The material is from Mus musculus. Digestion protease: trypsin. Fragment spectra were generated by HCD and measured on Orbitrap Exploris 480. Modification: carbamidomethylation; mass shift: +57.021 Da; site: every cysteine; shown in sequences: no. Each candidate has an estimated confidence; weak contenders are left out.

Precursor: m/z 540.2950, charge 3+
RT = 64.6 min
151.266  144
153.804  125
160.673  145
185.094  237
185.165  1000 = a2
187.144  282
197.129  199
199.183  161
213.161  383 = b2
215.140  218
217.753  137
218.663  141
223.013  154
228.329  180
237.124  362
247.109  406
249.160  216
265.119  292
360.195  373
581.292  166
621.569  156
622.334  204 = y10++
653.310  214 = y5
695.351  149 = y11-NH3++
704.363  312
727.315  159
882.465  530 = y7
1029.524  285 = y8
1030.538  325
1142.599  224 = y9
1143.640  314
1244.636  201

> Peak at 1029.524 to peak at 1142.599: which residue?
The gap amounts to 113.075; the matching residue is leucine or isoleucine (L/I) at residue mass 113.084.

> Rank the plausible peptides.
- VLYTLFTKYKDVE - 99%

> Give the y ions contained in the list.
y5, y7, y8, y9 and y10.

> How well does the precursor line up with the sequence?
The m/z should be 540.2957 in theory, so the error is -1.4 ppm.

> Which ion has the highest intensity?
The ion a2 accounts for m/z 185.165: the first 2 residues (VL), charge 1+, minus CO.